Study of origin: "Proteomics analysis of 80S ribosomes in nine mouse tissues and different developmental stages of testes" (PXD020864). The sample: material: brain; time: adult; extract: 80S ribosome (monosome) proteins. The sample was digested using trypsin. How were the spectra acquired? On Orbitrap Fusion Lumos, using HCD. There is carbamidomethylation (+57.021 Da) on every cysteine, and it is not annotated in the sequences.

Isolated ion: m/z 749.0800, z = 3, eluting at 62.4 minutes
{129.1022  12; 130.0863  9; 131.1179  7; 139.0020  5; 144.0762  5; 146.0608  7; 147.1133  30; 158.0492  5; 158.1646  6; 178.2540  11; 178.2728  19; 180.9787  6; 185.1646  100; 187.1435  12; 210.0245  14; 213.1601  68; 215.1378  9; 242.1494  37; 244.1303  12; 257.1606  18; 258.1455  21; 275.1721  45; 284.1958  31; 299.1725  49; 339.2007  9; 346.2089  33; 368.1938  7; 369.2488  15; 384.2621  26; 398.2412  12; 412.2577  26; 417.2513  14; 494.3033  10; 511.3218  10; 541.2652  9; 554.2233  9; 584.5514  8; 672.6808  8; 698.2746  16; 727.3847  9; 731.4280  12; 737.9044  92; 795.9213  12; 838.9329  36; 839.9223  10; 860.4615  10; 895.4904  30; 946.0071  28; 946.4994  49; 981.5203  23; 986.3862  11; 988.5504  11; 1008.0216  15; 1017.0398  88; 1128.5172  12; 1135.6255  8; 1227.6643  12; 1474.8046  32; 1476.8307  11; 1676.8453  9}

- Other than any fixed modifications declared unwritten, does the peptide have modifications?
  No modifications to list.

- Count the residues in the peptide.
  A total of 20 residues.

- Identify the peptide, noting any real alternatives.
  IVAATLSDPELFKEWKGNVK (very strong)

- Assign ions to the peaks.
  y_1-H2O+ at 129.1022, y_1-NH3+ at 130.0863, y_1+ at 147.1133, a_2+ at 185.1646, internal TL-CO at 187.1435, b_2+ at 213.1601, internal TL at 215.1378, internal VAA at 242.1494, internal AAT at 244.1303, internal KE at 258.1455, b_3+ at 284.1958, y_4+ at 417.2513, y_6+ at 731.4280, y_12++ at 737.9044, y_14++ at 838.9329, y_7+ at 860.4615, y_15++ at 895.4904, y_16++ at 946.0071, y_17++ at 981.5203, y_8+ at 988.5504, y_18-H2O++ at 1008.0216, y_18++ at 1017.0398, y_9+ at 1135.6255, y_12+ at 1474.8046, y_14+ at 1676.8453

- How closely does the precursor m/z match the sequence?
  Calc. m/z 749.0791, error +1.2 ppm.